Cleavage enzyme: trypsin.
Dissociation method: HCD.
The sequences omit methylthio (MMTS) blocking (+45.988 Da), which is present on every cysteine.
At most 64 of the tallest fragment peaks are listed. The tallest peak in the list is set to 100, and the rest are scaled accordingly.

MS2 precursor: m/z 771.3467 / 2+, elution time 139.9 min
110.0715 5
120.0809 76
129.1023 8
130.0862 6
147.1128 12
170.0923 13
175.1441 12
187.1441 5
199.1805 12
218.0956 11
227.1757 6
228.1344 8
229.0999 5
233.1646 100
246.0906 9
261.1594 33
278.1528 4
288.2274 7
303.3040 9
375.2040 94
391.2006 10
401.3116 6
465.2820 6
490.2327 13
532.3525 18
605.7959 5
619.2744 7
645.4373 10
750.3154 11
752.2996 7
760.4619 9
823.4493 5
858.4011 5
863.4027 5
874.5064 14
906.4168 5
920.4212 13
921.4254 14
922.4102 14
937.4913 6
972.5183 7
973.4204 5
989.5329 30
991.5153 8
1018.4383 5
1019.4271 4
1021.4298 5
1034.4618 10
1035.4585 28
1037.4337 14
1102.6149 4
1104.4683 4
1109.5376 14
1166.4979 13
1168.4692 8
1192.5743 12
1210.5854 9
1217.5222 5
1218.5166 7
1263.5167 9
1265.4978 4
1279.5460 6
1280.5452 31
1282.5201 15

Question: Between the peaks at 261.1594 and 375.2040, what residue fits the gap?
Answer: Difference 114.0446, in line with asparagine (N) (residue mass 114.0429).

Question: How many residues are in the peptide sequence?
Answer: Its length is 13 residues.

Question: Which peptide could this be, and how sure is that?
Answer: FINMNGLM[+15.9949]DDPMK [near certain, 98%]

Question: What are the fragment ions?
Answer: imm(F) 120.0809; y1-H2O 129.1023; y1-NH3 130.0862; y1 147.1128; int NM-CO 218.0956; int IN 228.1344; int PM 229.0999; a2 233.1646; int NM 246.0906; b2 261.1594; y2 278.1528; b3 375.2040; y4 490.2327; y6 752.2996; y8-CH4SO 858.4011; y8 922.4102; y9-H2O 1018.4383; y9-NH3 1019.4271; y11-CH4SO 1217.5222; y11-CH4SO isotope 1218.5166; y11-H2O 1263.5167

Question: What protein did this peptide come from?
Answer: Nuclear receptor corepressor 2 (Ncor2, Q9WU42), residues 409 to 421.

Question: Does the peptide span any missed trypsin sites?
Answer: Missed sites: 0.

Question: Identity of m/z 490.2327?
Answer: Ion: y4. m/z: 490.2327. Corresponds to the last 4 residues (DPMK), charge 1+.

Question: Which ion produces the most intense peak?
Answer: Ion: a2. m/z: 233.1646. Corresponds to the first 2 residues (FI), charge 1+, minus CO.